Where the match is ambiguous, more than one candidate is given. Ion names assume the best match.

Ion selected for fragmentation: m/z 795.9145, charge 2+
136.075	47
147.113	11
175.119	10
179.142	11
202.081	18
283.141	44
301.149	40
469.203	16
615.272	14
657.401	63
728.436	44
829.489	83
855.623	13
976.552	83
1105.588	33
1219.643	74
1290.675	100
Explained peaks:
y1 175.12
y7 657.40
y8 728.44
y9 829.49
y10 976.55
y11 1105.59
y12 1219.64
y13 1290.68
b2 202.08
b3 301.15
b6 615.27
b3-H2O 283.14
b5-NH3 469.20
Plausible peptides:
  NSVANEFTAGGAALLR	99%
Mods: none
Elemental formula: C68H111N21O23
Calculated mass: 1589.8162 Da
Precursor error: -1.1 ppm
Matched intensity: 88%
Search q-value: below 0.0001
From protein: tRNA ligase phosphodiesterase domain-containing protein (CHLRE_07g352800v5, A0A2K3DLH3)
Residues: 186-201
Species: Chlamydomonas reinhardtii

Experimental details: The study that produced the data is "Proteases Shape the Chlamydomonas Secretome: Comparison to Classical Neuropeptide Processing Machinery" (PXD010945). Derived from Chlamydomonas reinhardtii. Enzyme: trypsin. Instrument = Orbitrap Fusion.